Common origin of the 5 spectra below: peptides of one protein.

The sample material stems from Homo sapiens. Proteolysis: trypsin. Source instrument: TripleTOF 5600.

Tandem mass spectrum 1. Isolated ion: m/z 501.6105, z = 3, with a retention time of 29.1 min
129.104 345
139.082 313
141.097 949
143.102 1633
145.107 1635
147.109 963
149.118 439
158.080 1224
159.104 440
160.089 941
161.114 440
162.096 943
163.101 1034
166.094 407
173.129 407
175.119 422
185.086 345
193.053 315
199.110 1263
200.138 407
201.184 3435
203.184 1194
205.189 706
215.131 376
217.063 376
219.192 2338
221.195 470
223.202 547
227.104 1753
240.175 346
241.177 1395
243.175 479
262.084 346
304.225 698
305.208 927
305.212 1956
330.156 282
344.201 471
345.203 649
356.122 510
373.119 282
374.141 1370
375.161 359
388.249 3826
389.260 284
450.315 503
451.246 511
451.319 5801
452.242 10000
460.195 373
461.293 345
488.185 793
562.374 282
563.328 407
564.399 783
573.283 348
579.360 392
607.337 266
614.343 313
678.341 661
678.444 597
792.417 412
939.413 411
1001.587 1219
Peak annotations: [(451.319, "y(1)"), (564.399, "y(2)"), (678.444, "y(3)"), (452.242, "b(1)"), (678.341, "b(3)"), (939.413, "b(5)"), (614.343, "b(3)-64"), (305.212, "tag ion")]
Possible peptides:
1) [iTRAQ8plex]-M[Oxidation]PEM[Oxidation]NIK[iTRAQ8plex] (99%)

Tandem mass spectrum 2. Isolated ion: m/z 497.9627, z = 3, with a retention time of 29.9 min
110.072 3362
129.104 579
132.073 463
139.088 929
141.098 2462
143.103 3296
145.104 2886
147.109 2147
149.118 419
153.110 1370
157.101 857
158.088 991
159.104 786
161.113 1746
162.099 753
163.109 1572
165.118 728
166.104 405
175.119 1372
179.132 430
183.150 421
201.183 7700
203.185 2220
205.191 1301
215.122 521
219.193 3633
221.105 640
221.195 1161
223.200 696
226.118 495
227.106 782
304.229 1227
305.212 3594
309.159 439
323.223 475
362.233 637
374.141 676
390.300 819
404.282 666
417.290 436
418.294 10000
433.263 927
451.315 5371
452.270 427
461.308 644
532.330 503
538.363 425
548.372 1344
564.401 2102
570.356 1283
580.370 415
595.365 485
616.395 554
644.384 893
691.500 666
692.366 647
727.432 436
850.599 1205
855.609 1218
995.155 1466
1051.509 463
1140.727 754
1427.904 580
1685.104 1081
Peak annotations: [(451.315, "y(1)"), (564.401, "y(2)"), (418.294, "b(1)"), (644.384, "b(3)"), (727.432, "b(4)-64"), (390.300, "a(1)"), (616.395, "a(3)"), (110.072, "immonium H"), (305.212, "tag ion")]
Possible peptides:
1) [iTRAQ8plex]-IPEM[Oxidation]HLK[iTRAQ8plex] (90%)

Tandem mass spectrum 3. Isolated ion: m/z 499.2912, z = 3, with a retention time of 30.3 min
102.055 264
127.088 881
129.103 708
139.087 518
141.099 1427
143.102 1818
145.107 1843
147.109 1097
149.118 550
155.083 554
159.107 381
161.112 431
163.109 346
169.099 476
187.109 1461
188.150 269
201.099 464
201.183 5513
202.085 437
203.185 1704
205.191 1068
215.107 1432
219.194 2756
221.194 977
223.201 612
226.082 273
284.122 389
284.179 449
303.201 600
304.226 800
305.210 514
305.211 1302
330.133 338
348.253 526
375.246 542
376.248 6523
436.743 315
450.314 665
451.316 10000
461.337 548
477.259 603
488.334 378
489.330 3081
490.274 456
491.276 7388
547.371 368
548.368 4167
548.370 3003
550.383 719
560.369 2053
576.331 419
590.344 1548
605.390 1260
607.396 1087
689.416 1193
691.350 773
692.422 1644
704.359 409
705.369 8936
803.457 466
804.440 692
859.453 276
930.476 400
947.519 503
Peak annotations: [(451.316, "y(1)"), (548.370, "y(2)"), (605.390, "y(3)"), (303.201, "y(3)^2"), (692.422, "y(4)"), (376.248, "b(1)"), (491.276, "b(2)"), (590.344, "b(3)"), (705.369, "b(4)"), (804.440, "b(5)"), (930.476, "b(7)-18"), (348.253, "a(1)"), (127.088, "internal GP-28"), (155.083, "internal GP"), (187.109, "internal VS"), (305.211, "tag ion")]
Possible peptides:
1) [iTRAQ8plex]-ADVDVSGPK[iTRAQ8plex] (99%)

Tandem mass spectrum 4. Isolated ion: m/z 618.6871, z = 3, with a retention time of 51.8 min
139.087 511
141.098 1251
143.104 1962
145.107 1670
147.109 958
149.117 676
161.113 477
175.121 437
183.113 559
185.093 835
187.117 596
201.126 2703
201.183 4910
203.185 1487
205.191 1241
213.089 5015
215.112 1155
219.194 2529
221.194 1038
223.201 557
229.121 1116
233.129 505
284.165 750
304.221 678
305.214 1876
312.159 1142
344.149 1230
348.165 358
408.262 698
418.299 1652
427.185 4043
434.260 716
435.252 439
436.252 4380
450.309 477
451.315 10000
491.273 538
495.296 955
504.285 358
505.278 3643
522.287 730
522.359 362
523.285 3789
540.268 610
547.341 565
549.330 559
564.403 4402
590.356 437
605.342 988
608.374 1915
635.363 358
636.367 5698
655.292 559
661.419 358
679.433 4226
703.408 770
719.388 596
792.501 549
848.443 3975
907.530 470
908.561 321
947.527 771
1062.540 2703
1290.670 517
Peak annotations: [(451.315, "y(1)"), (564.403, "y(2)"), (679.433, "y(3)"), (792.501, "y(4)"), (907.530, "y(5)"), (436.252, "b(1)"), (523.285, "b(2)"), (636.367, "b(3)"), (848.443, "b(5)"), (947.527, "b(6)"), (1062.540, "b(7)"), (1290.670, "b(9)"), (661.419, "y(3)-18"), (505.278, "b(2)-18"), (408.262, "a(1)"), (495.296, "a(2)"), (608.374, "a(3)"), (185.093, "internal PD-28"), (213.089, "internal PD"), (540.268, "internal PDVDL"), (655.292, "internal PDVDLD"), (305.214, "tag ion")]
Possible peptides:
1) [iTRAQ8plex]-MSLPDVDLDLK[iTRAQ8plex] (99%)

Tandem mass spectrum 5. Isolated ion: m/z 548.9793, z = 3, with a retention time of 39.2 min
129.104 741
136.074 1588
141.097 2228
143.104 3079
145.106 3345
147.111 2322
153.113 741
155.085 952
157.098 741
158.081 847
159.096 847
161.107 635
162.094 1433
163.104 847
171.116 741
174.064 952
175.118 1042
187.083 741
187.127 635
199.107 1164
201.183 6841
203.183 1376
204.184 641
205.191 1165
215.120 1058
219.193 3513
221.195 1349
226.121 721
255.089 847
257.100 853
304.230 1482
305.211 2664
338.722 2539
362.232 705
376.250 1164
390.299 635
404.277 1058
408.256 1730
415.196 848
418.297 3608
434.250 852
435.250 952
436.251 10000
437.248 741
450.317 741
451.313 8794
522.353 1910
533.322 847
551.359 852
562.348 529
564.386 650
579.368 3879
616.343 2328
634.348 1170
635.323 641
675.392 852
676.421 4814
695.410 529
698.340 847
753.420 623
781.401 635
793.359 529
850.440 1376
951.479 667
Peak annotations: [(451.313, "y(1)"), (522.353, "y(2)"), (579.368, "y(3)"), (676.421, "y(4)"), (338.722, "y(4)^2"), (436.251, "b(1)"), (634.348, "b(3)"), (781.401, "b(4)"), (562.348, "y(3)-17"), (616.343, "b(3)-18"), (850.440, "b(5)-18"), (951.479, "b(6)-18"), (408.256, "a(1)"), (753.420, "a(4)"), (305.211, "tag ion")]
Possible peptides:
1) [iTRAQ8plex]-MPTFSTPGAK[iTRAQ8plex] (99%)

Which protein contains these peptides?
Neuroblast differentiation-associated protein AHNAK (AHNAK, Q09666).